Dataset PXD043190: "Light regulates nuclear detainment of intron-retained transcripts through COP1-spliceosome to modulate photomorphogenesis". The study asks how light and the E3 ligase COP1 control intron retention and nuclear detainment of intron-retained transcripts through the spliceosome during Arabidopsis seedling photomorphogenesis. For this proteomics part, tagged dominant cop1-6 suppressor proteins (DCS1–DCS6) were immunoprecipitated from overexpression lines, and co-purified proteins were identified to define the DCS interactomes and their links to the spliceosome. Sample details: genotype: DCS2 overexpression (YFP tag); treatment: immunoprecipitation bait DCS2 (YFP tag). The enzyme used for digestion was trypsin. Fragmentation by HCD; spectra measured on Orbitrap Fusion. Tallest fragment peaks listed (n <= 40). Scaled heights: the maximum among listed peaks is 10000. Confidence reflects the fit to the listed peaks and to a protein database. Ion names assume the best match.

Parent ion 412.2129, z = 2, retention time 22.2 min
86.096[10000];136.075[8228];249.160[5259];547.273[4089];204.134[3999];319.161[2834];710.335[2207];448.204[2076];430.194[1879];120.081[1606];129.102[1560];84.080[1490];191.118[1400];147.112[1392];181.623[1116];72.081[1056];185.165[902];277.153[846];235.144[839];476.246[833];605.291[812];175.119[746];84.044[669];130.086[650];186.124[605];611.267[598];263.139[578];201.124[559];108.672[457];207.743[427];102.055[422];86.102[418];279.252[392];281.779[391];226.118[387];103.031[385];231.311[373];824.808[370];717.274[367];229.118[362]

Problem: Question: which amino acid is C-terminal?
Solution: K (lysine).

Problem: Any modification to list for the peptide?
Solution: No, nothing to report.

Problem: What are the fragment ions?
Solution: y1 = 147.112, y2 = 204.134, y3 = 319.161, y4 = 448.204, y5 = 547.273, y6 = 710.335, b2 = 277.153, y1-H2O = 129.102, y1-NH3 = 130.086, y2-H2O = 186.124, y4-H2O = 430.194, a2 = 249.160, internal VE-CO = 201.124, internal VE = 229.118, internal YV-CO = 235.144, internal YV = 263.139, V immonium = 72.081, E-H2O immonium = 84.044, K-NH3 immonium = 84.080, L/I immonium = 86.096, E immonium = 102.055, Y immonium = 136.075

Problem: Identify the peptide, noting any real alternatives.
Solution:
#1 LYVEDGK, probability 99%

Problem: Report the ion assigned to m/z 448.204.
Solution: Identity of m/z 448.204: y4 - the last 4 residues (EDGK), charge 1+.